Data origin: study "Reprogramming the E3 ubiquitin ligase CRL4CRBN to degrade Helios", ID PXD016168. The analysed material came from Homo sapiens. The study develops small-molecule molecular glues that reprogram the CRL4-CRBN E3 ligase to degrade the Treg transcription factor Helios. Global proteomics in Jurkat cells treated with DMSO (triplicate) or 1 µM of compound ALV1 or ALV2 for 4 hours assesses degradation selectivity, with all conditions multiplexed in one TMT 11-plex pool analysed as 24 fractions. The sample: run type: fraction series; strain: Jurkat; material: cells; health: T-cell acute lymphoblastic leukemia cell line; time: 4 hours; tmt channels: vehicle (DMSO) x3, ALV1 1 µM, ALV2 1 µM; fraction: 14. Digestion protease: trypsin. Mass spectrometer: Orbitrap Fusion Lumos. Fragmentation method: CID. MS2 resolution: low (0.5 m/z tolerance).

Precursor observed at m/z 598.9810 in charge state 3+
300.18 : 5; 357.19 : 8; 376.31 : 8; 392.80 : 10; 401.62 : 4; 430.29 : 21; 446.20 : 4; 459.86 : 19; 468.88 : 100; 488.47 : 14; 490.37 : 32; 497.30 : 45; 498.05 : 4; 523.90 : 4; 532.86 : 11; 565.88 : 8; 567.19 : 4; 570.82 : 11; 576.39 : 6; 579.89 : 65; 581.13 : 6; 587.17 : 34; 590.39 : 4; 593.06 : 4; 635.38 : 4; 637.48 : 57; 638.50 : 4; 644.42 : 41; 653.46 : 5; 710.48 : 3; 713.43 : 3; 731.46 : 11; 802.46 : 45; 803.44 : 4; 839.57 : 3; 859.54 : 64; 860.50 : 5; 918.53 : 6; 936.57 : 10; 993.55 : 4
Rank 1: (tmt)-DTPTSAGPN(deam)SFNK(tmt)
Match probability: 95%
Next best: none close
Calculated mass: 1793.9201 Da
Matched intensity: 88%
Bond coverage: 9 of 12
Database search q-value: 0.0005
Assigned peaks: y1 376.31, y2 490.37, y3 637.48, y5 839.57, y6 936.57, y6(2+) 468.88, y7 993.55, y7(2+) 497.30, y8(2+) 532.86, y9(2+) 576.39, b2 446.20, b4 644.42, b5 731.46, b6 802.46, b7 859.54, b7(2+) 430.29, b10(2+) 579.89, b11(2+) 653.46, b12(2+) 710.48, y6-H2O 918.53, y6-H2O(2+) 459.86, y7-H2O(2+) 488.47, y8-H2O(2+) 523.90, b5-H2O 713.43, b6-H2O(2+) 392.80, b10-H2O(2+) 570.82, p-H2O(3+) 593.06, y3 iso1 638.50, b6 iso1 803.44, b7 iso1 860.50